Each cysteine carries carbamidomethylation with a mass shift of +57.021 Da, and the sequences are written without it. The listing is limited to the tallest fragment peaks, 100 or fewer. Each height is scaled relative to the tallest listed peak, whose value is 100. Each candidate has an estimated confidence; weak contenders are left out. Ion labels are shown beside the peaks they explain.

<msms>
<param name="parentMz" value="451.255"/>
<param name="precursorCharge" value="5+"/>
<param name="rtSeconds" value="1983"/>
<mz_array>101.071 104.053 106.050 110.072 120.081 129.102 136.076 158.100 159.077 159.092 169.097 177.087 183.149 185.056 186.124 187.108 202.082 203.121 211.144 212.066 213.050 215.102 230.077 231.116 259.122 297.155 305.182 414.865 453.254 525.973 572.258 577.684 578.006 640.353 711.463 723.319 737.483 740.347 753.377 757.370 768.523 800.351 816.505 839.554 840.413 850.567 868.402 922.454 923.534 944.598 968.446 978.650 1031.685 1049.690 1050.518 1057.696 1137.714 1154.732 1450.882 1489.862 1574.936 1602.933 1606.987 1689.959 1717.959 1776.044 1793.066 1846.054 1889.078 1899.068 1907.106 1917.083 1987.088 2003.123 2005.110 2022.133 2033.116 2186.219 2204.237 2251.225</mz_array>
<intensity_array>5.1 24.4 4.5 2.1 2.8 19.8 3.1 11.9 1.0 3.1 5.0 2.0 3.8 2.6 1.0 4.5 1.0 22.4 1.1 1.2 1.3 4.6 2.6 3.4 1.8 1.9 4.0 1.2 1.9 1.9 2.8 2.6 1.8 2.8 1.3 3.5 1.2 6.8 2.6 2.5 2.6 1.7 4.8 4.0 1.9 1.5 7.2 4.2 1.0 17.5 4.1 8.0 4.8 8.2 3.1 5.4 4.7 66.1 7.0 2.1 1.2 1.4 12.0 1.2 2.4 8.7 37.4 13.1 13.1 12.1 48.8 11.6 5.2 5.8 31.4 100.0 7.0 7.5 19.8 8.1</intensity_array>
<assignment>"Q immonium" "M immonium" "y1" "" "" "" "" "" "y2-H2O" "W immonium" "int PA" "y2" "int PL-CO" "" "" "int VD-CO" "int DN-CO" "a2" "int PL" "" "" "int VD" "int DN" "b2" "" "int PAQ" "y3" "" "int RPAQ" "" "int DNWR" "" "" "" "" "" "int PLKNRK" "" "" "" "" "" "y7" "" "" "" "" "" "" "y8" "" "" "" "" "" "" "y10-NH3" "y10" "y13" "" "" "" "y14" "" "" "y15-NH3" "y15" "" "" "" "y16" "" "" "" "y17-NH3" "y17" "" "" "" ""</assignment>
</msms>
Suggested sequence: MVDNWRPAQPLKNRKIKAS (confident, 99%)
Modified residues: none
Explained intensity: 64%
Bond coverage: 11 of 18
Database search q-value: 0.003
From protein: Carbonic anhydrase 2 (Ca2, P00920)
Location: 240-258
Species: Mus musculus

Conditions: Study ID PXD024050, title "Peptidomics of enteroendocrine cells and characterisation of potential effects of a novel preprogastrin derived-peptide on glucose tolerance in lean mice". The sample analysed here came from Mus musculus. Was there a digestion step? No, the peptides were measured without protease treatment. The instrument in this experiment was Q Exactive.